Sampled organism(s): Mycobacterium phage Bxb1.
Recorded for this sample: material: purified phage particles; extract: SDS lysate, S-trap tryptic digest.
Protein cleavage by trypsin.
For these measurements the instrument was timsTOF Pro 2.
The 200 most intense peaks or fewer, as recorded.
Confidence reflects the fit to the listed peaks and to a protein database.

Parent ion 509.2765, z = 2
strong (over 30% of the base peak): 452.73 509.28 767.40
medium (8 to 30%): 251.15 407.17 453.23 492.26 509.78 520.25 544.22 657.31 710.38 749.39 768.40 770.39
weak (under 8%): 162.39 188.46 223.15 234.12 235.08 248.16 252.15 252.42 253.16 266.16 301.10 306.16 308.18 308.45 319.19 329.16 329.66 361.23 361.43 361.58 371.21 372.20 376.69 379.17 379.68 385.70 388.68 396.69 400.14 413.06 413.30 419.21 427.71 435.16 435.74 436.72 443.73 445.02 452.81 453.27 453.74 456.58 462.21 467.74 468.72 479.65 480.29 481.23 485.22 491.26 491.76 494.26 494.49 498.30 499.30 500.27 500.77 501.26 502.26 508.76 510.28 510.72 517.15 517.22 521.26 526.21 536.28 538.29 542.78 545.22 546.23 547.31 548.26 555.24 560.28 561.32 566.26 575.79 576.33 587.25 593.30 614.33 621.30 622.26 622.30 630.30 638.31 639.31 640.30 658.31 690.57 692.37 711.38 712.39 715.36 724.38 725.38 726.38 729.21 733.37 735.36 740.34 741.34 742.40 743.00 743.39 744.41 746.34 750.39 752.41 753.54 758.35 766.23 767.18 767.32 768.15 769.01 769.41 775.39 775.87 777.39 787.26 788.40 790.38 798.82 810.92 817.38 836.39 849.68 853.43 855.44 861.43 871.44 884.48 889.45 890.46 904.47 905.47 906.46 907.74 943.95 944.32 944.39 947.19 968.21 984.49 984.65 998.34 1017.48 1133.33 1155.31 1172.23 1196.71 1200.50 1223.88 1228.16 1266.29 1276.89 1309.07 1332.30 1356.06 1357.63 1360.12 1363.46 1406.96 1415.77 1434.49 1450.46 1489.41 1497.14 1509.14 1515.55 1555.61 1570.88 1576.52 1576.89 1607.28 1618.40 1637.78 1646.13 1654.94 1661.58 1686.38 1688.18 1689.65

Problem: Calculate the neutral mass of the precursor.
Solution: 1016.538 Da; that is (m/z − 1.00728) times 2.

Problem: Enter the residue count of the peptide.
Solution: Residue count: 9.

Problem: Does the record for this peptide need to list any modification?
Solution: Nope.

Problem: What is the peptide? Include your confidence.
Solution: IHGPDHLTK
Assignment confidence: confident

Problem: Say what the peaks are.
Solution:
mz,ion
248.16,y2
498.30,y4
710.38,y6
767.40,y7
904.47,y8
452.73,y8^2
251.15,b2
520.25,b5
657.31,b6
329.16,b6^2
770.39,b7
385.70,b7^2
871.44,b8
480.29,y4-H2O
692.37,y6-H2O
749.39,y7-H2O
443.73,y8-H2O^2
639.31,b6-H2O
376.69,b7-H2O^2
853.43,b8-H2O
223.15,a2
492.26,a5
500.27,parent-H2O^2
509.28,parent^2
407.17,int(HGPD)
252.15,b2 iso1
453.23,y8^2 iso1
499.30,y4 iso1
500.77,parent-H2O^2 iso1
509.78,parent^2 iso1
510.28,parent^2 iso2
521.26,b5 iso1
658.31,b6 iso1
711.38,y6 iso1
712.39,y6 iso2
750.39,y7-H2O iso1
768.40,y7 iso1
769.41,y7 iso2
905.47,y8 iso1

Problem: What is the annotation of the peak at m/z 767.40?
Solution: The peak at m/z 767.40 is assigned to y7, which represents the last 7 residues (GPDHLTK), charge 1+.

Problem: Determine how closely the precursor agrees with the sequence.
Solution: Calculated m/z 509.2774 implies an error of -1.8 ppm.

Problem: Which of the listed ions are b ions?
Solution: b2, b5, b6, b7 and b8.